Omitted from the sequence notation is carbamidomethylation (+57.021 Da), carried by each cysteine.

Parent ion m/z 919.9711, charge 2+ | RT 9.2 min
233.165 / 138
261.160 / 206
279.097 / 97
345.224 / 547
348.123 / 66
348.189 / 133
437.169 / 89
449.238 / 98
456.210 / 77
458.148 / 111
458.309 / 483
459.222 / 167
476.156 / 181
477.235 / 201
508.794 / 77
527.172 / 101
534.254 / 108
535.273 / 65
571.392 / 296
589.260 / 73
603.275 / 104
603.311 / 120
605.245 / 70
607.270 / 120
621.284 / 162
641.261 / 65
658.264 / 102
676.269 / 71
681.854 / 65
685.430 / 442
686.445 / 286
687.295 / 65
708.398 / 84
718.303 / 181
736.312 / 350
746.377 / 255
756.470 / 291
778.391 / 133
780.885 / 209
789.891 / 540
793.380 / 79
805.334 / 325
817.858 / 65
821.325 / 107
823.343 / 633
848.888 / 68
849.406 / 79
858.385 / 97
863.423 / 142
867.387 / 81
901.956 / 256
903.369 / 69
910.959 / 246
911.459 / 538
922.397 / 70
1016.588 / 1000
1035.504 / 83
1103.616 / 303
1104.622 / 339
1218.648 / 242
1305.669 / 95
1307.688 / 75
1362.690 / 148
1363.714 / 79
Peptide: LFSEGSDSPYANIIAVR (confidence 0.99)
PTMs: none; Elemental formula: C82H127N21O27; Error: +3.6 ppm; Matched intensity: 74%; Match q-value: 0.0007; Species: Acetivibrio thermocellus; Observed mass: 1837.928 Da; Residues the ladder does not order: P9-Y10, A15-R17
Interpreted peaks:
233.165,a2
261.160,b2
345.224,y3
348.189,b3
449.238,a4
458.309,y4
459.222,b4-H2O
477.235,b4
508.794,y9++
534.254,b5
571.392,y5
603.275,b6-H2O
621.284,b6
681.854,y13++
685.430,y6
718.303,b7-H2O
736.312,b7
746.377,y14++
756.470,y7
780.885,y15-H2O++
789.891,y15++
805.334,b8-H2O
823.343,b8
863.423,y16++
910.959,precursor-H2O++
911.459,precursor-NH3++
1016.588,y9
1103.616,y10
1104.622,y10 iso1
1218.648,y11
1305.669,y12
1362.690,y13

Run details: Sample from Acetivibrio thermocellus DSM 2360. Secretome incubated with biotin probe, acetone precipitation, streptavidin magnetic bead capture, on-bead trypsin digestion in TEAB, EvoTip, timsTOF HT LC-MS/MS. Sample conditions: strain: DSM 2360; material: secretome; medium: MTC medium with cellobiose. The peptides result from digestion with trypsin. Instrument = timsTOF HT.